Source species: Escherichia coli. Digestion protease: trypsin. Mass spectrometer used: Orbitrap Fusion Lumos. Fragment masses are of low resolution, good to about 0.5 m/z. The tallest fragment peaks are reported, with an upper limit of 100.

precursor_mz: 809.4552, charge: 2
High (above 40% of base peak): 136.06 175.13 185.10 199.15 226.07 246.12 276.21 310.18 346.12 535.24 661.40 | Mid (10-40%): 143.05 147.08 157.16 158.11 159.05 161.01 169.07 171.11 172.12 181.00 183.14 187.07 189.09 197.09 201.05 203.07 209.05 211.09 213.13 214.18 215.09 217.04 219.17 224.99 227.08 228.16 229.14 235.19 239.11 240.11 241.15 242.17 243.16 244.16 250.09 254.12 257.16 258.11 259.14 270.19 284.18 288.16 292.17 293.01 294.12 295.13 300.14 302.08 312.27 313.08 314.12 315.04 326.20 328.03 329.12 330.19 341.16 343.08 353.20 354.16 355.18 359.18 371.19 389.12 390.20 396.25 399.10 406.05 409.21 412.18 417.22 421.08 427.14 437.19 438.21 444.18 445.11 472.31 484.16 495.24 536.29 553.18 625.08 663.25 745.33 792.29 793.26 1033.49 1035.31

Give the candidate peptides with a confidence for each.
GMGLLIGAELKPQYK, probability 99%

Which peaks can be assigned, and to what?
136.06 [imm Y] | 147.08 [y1] | 161.01 [a2] | 171.11 [b2-18] | 189.09 [b2] | 246.12 [b3] | 292.17 [y2-18] | 310.18 [y2] | 341.16 [b4-18] | 359.18 [b4] | 438.21 [y3] | 472.31 [b5] | 535.24 [y4] | 536.29 [y4+i] | 663.25 [y5] | 1033.49 [y9]

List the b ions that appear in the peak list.
b2, b3, b4 and b5.

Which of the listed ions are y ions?
y1, y2, y3, y4, y5 and y9.